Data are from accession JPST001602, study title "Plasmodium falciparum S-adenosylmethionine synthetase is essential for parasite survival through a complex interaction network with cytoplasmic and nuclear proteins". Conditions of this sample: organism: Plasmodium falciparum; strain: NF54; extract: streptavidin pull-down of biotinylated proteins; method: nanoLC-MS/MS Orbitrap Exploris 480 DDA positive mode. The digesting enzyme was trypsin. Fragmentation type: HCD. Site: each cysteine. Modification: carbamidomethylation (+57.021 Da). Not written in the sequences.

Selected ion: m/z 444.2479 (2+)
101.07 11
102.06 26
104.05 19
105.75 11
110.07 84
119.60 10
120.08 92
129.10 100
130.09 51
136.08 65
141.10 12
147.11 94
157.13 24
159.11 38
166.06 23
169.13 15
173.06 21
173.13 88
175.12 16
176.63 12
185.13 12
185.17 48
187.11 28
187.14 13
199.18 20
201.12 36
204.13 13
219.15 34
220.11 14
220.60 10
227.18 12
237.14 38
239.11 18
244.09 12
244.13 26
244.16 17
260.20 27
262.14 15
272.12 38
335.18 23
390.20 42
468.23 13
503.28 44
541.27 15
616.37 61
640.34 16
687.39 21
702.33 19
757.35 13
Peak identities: 129.10 (y(1)-H2O), 130.09 (y(1)-NH3), 147.11 (y(1)), 173.06 (b(2)), 244.09 (int(GAD)), 244.13 (a(3)), 262.14 (y(2)), 272.12 (b(3)), 390.20 (y(4)), 503.28 (y(5)), 616.37 (y(6))
Possible sequences:
1) DGVILGADK [0.99]
Molecular formula: C38H66N10O14
Calculated monoisotopic mass: 886.4760 Da
Mass error: +5.9 ppm
Observed mass: 886.481 Da